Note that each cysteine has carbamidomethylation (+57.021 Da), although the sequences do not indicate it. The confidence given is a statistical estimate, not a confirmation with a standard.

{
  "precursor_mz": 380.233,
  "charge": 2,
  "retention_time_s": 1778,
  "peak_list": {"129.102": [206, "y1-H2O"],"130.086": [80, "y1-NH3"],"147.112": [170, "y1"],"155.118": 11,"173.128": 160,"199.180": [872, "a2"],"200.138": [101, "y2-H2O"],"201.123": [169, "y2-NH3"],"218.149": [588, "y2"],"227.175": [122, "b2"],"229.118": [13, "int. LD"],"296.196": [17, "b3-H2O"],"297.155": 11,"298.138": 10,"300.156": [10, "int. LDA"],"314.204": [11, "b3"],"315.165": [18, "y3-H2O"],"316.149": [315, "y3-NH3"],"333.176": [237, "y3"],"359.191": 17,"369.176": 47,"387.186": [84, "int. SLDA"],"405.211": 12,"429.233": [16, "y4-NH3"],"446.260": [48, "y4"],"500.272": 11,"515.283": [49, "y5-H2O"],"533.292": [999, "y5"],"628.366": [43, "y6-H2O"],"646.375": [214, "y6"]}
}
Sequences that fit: {"IISLDAK": 0.99}
Mods: none; Formula: C34H62N8O11; Monoisotopic mass: 758.4538 Da; Bond coverage: 6 of 6; Protein match: Bifunctional glutamate/proline--tRNA ligase (EPRS1, P07814); Position in protein: 587-593; Neutral mass: 758.451 Da; Order taken from the database: none

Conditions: Sample: Homo sapiens. Digestion of the proteins employed trypsin. Which fragmentation method? HCD.